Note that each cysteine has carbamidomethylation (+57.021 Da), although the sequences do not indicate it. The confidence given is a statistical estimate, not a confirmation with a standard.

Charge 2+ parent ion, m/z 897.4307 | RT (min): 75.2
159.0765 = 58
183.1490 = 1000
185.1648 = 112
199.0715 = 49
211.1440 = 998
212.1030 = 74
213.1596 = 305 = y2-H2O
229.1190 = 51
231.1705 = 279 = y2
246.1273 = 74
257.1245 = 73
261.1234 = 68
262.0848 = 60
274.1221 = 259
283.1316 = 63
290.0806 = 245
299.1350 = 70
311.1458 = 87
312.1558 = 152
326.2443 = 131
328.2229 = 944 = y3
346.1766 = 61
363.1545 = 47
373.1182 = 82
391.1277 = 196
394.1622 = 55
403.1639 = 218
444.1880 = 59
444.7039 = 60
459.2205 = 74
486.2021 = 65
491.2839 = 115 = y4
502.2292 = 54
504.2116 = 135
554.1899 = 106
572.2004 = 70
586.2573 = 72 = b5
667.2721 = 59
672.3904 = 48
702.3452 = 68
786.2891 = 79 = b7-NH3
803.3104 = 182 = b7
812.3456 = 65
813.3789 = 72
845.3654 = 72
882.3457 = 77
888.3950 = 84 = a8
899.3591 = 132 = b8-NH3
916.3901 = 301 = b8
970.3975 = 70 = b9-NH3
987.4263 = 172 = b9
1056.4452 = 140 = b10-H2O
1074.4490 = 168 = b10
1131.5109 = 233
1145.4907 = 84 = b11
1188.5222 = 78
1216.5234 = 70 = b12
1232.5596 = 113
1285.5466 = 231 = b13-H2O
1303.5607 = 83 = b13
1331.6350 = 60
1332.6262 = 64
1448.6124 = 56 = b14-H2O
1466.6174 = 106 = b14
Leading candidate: NKDNNCGIASAASYPLV 99%
Elemental formula: C75H120N22O27S
Precursor mass error: +3.0 ppm
Bonds covered: 10 of 16
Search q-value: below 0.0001

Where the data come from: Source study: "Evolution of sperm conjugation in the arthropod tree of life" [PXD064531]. Conditions of this sample: organism: Cuerna striata; material: spermatostyles (pooled from several males); extract: SDS-PAGE gel slice, in-gel tryptic digest; fraction: gel slice 3. Cleavage enzyme: trypsin. Acquisition instrument: Orbitrap Fusion Lumos.